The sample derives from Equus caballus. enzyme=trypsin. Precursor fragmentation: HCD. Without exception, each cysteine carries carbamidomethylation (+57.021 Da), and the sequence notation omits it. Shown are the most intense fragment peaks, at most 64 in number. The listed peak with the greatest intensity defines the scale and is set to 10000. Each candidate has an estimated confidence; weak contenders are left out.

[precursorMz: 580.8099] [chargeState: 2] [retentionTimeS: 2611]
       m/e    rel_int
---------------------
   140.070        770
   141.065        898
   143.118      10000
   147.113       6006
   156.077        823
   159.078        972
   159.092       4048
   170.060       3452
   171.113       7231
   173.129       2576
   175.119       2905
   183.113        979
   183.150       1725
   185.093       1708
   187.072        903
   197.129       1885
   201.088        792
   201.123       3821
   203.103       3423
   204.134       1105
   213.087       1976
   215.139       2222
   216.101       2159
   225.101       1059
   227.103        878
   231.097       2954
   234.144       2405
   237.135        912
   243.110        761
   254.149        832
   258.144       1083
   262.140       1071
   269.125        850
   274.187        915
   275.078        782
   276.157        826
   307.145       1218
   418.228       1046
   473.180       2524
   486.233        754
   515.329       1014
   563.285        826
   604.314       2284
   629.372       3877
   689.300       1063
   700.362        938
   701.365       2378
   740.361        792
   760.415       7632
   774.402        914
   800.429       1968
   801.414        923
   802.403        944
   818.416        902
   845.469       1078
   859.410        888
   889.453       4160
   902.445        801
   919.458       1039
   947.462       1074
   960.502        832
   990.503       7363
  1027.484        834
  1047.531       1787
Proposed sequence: AVTEMNGRIVA
Chance of being right: 0.99
Alternatives: none
Modifications: none
Chemical formula: C48H85N15O16S
Precursor mass error: +2.8 ppm
Bond coverage: 6 of 10
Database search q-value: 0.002
Specificity: one end was not made by the enzyme
Peaks accounted for:
a2	143.118
y7	760.415
y9	990.503
b2	171.113
y8	889.453
y6	629.372
y5	515.329
b8	859.410
b3-18	254.149